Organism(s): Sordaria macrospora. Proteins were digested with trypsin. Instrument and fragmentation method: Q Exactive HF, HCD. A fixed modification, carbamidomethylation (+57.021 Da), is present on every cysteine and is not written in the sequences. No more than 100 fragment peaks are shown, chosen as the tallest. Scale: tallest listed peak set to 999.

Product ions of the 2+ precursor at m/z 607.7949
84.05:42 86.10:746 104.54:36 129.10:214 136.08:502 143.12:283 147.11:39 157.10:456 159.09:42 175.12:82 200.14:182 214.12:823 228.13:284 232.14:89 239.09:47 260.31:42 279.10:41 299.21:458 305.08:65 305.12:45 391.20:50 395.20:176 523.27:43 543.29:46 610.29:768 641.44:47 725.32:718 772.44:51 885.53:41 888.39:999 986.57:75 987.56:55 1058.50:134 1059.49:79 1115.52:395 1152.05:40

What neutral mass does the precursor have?
Subtract 1.00728 from the m/z and multiply the result by 2: 1213.575 Da.

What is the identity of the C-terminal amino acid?
R, that is, arginine.

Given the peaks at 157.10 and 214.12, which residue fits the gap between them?
The gap amounts to 57.02; the matching residue is glycine (G) at residue mass 57.02.

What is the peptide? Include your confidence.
{"VGGLYDSQYGR": 0.99}

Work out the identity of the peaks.
m/z 888.39: y7
m/z 214.12: b3
m/z 610.29: y5
m/z 86.10: L/I immonium
m/z 725.32: y6
m/z 136.08: Y immonium
m/z 157.10: b2
m/z 1115.52: y10
m/z 228.13: internal-GGL
m/z 129.10: a2
m/z 395.20: y3
m/z 1058.50: y9
m/z 232.14: y2
m/z 175.12: y1
m/z 391.20: internal-GGLY
m/z 523.27: y4
m/z 84.05: Q-NH3 immonium
m/z 279.10: internal-YD

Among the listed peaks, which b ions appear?
b2 and b3.

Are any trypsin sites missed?
It has none.